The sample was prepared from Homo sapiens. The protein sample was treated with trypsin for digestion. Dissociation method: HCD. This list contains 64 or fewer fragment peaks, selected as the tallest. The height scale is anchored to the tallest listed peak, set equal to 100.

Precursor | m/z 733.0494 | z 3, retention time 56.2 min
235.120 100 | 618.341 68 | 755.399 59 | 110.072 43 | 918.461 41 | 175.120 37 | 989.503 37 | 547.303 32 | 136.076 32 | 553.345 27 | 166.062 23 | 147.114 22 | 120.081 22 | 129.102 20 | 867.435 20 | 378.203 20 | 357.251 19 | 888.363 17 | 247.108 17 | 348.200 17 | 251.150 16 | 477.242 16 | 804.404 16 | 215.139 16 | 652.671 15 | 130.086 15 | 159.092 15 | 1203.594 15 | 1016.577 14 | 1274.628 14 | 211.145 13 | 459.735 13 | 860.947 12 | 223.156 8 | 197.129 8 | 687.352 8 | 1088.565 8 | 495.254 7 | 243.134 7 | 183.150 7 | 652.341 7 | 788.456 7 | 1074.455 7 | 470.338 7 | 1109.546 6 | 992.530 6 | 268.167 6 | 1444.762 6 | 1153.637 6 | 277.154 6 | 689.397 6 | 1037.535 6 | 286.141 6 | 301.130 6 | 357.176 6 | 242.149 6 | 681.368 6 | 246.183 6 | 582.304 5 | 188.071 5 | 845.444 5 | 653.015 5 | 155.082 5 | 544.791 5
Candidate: LEPHIYAVADVAYHAMLQR
Confidence: 99%
Other candidates: none close
PTMs: none; Theoretical neutral mass: 2196.1150 Da; Intensity explained: 65%; Cleavages seen: 13 of 18; From protein: Unconventional myosin-IXa (MYO9A, B2RTY4); Residues: 211-229; Residues the ladder does not order: L1-E2, P3-H4, Y6-A7, M16-Q18
Ions assigned:
* 175.120 = y1
* 547.303 = y4
* 618.341 = y5
* 755.399 = y6
* 378.203 = y6^2
* 918.461 = y7
* 459.735 = y7^2
* 989.503 = y8
* 495.254 = y8^2
* 1088.565 = y9
* 544.791 = y9^2
* 1203.594 = y10
* 1274.628 = y11
* 687.352 = y12^2
* 804.404 = y14^2
* 860.947 = y15^2
* 652.341 = y17^3
* 243.134 = b2
* 477.242 = b4
* 215.139 = a2
* 223.156 = HI-CO internal
* 235.120 = PH internal
* 242.149 = LQ internal
* 251.150 = HI internal
* 277.154 = IY internal
* 286.141 = VAD internal
* 301.130 = YH internal
* 357.176 = AVAD internal
* 582.304 = PHIYA internal
* 681.368 = PHIYAV internal
* 110.072 = immonium H
* 136.076 = immonium Y
* 652.671 = y17^3 13C